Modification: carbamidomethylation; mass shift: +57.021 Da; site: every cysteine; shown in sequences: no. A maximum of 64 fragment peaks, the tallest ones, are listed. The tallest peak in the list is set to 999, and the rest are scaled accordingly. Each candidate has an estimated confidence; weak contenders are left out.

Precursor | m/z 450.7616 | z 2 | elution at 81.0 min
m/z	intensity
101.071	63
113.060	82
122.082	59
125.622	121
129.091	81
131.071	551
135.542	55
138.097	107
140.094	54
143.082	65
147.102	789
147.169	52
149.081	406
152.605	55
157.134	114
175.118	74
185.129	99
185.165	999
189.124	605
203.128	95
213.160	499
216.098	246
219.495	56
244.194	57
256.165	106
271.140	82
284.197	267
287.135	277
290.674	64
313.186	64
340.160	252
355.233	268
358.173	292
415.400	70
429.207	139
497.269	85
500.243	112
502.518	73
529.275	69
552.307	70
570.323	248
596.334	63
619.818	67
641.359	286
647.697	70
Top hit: LVAASQAALG
Assignment confidence: 99%
Other possibilities: none
Modifications: none; Formula: C39H69N11O13; Precursor mass error: +1.1 ppm; Protein match: Albumin (ALB, P02768); Precursor neutral mass: 899.509 Da
Annotated peaks:
m/z 101.071: imm Q
m/z 185.165: a2
m/z 189.124: y2
m/z 213.160: b2
m/z 256.165: AAL internal
m/z 271.140: QAA internal
m/z 284.197: b3
m/z 287.135: ASQ internal
m/z 313.186: y4-H2O
m/z 355.233: b4
m/z 358.173: AASQ internal
m/z 552.307: b6-H2O
m/z 570.323: b6
m/z 641.359: b7

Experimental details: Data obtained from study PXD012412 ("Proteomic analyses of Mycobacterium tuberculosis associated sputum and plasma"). Species in the dataset: Mycobacterium tuberculosis and Homo sapiens. Proteins digested by filter-aided sample preparation (FASP) with trypsin; shotgun LC-MS/MS on an Ultimate 3000 nano-LC coupled to a Q Exactive mass spectrometer, data-dependent acquisition. Sample details: extract: FASP tryptic digest. Digestion enzyme: trypsin. How were the spectra acquired? On Q Exactive, using HCD.